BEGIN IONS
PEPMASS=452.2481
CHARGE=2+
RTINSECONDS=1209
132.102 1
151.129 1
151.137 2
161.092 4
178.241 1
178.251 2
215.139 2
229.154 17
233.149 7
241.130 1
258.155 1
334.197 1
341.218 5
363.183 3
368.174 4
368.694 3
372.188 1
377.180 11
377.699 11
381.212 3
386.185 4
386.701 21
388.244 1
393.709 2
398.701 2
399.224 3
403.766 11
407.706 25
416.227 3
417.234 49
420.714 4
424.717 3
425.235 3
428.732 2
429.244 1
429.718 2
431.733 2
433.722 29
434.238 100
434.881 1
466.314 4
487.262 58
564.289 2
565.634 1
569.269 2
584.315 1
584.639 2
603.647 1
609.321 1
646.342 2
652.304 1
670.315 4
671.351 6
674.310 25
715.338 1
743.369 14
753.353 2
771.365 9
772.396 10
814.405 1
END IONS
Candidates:
1. TRSAAPSTL 99%
Theoretical neutral mass: 902.4821 Da
Fragment assignments:
y1: 132.102
y2-H2O: 215.139
y2: 233.149
b2-NH3: 241.130
b2: 258.155
b8-H2O 2+: 377.699
b8 2+: 386.701
y4-H2O: 399.224
b4: 416.227
y4: 417.234
b5: 487.262
b6: 584.315
y7: 646.342
b7: 671.351
b8: 772.396
Likely co-fragmented peptide: SHVSGTTTL, 2+, precursor 451.73. Ions: y3 334.197, b6 569.269, b7 670.315, b8 771.365

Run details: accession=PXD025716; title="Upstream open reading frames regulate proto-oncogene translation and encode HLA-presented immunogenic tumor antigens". Source species: Homo sapiens. Sample details: material: CD34-enriched hematopoietic progenitor cells from mobilized blood; clinical group: benign (no hematological malignancy); extract: HLA class I peptides (W6/32 immunoaffinity); method: nano-LC-MS/MS, Orbitrap Fusion Lumos, CID, positive. The peptides under study were measured in the absence of a protease digestion step. Peptides were fragmented with CID.